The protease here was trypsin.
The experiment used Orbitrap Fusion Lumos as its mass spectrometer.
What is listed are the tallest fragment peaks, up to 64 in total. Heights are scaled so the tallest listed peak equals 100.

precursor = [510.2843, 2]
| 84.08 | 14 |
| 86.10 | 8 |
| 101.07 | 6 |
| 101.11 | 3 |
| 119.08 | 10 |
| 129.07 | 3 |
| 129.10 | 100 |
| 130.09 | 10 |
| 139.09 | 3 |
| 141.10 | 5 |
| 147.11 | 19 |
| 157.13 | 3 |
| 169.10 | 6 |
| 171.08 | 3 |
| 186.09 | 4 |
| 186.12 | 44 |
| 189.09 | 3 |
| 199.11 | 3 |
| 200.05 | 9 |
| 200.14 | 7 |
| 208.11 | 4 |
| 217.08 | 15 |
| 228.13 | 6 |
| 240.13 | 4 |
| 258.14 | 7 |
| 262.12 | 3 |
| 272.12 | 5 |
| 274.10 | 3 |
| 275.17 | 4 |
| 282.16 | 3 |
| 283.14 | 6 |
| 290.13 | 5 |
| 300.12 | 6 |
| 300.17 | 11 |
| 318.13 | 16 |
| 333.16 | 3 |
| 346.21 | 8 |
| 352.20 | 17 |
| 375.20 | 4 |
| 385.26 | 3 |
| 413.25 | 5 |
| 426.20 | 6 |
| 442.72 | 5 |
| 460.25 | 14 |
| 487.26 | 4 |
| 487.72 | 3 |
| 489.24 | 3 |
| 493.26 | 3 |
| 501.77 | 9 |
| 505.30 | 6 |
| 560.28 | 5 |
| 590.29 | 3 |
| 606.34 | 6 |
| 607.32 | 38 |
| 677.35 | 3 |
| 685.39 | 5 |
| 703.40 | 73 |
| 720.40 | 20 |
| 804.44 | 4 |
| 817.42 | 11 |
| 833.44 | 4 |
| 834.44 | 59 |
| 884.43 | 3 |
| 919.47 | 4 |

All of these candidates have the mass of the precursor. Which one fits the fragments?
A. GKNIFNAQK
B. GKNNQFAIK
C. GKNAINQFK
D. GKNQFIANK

A. Count of matched b and y ions: 10 for A, 5 for B, 5 for C and 5 for D.

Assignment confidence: confident, 99%
Fragment ions: {"84.08": "immonium K-17", "86.10": "immonium L/I", "101.07": "immonium Q", "101.11": "immonium K", "129.10": "y1-18", "130.09": "y1-17", "147.11": "y1", "169.10": "b2-17", "186.09": "NA internal", "186.12": "b2", "200.14": "NI-28 internal", "228.13": "NI internal", "258.14": "y2-17", "262.12": "FN internal", "275.17": "y2", "282.16": "b3-18", "283.14": "b3-17", "300.17": "b3", "333.16": "FNA internal", "346.21": "y3", "375.20": "NIF internal", "385.26": "a4", "413.25": "b4", "460.25": "y4", "489.24": "NIFN internal", "501.77": "parent-17^2+", "590.29": "y5-17", "607.32": "y5", "720.40": "y6", "817.42": "y7-17", "834.44": "y7"}
Probably mixed in: TDTPTSGTIK, 2+, precursor 510.76. Ions: b2 217.08, b3 318.13, y5 505.30, y6 606.34, y7 703.40, y8 804.44, y9 919.47